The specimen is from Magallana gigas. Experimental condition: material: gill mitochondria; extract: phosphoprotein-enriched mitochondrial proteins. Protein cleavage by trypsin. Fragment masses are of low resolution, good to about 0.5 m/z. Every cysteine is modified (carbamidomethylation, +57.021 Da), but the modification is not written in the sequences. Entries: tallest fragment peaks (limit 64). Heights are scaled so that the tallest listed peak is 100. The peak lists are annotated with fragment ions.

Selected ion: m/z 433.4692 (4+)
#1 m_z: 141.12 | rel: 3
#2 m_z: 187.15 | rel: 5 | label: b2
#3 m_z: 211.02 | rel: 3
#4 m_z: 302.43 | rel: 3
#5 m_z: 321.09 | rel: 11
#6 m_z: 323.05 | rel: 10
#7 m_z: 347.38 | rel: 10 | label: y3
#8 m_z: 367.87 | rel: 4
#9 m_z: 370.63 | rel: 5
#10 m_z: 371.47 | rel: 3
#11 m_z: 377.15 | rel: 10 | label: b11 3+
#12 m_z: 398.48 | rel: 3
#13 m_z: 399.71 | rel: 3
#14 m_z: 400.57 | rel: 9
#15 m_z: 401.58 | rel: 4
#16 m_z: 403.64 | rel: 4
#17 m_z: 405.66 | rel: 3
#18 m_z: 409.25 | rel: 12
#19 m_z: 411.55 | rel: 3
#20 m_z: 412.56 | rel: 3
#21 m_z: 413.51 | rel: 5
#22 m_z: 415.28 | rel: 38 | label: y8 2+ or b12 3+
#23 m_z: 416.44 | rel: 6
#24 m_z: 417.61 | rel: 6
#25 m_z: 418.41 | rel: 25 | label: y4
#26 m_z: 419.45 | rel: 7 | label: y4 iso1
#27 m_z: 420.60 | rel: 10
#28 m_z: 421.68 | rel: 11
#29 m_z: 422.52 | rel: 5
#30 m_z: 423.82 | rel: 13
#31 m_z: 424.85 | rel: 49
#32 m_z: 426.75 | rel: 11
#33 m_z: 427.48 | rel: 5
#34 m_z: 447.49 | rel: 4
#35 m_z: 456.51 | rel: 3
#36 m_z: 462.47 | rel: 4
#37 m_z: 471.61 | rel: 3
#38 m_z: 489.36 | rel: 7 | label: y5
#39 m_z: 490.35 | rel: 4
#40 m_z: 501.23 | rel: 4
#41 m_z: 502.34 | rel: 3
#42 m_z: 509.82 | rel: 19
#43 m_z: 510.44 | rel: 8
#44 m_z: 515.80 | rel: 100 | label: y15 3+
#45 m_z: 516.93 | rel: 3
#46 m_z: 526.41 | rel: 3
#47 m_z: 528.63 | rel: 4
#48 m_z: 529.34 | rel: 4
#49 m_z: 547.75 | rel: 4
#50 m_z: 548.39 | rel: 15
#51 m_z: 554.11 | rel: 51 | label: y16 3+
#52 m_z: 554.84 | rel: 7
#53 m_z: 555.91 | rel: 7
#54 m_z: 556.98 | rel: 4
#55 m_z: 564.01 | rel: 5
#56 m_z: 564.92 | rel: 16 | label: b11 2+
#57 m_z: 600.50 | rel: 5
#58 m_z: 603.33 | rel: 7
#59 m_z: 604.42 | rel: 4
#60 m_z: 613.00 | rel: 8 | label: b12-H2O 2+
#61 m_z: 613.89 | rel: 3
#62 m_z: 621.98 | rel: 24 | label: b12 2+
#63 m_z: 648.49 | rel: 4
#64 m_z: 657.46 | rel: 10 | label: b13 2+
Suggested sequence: ADGKEGEKSPENAATVK [0.99]
Formula: C71H119N21O29
Monoisotopic mass: 1729.8483 Da
Explained intensity: 48%